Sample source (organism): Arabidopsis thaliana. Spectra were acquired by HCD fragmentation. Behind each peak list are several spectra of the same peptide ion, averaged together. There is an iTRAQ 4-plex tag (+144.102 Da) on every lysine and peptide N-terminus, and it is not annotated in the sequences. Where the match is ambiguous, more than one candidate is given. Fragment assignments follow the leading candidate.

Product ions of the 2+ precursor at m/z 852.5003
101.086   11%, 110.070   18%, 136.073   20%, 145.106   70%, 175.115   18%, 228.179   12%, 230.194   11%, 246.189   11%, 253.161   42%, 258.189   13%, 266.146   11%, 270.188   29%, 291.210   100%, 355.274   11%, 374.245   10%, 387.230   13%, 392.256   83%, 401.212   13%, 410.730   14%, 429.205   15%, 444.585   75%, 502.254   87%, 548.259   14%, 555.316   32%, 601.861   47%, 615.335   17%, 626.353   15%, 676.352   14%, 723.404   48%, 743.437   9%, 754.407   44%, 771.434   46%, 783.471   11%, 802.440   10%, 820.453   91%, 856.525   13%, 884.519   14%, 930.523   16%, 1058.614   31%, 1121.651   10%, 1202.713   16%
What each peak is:
136.07	imm Y
145.11	tag ion
230.19	a1
258.19	b1
266.15	PPA internal
270.19	LR internal
291.21	y1
374.25	y2-H2O
387.23	b2
392.26	y2
410.73	y6²⁺
429.21	PPAY internal
502.25	b3
555.32	y3
601.86	y9²⁺
615.34	b4
626.35	y4
723.40	y5
743.44	a5
754.41	b5-NH3
771.43	b5
802.44	y6-H2O
820.45	y6
856.53	a6
884.52	b6
1202.71	y9
Peptide call: LEDLRIPPAYTK
Match confidence: 99%
PTMs: only the fixed ones
Theoretical neutral mass: 1702.9861 Da
Share of listed intensity explained: 74%
Bonds covered: 11 of 11
Organism: Arabidopsis thaliana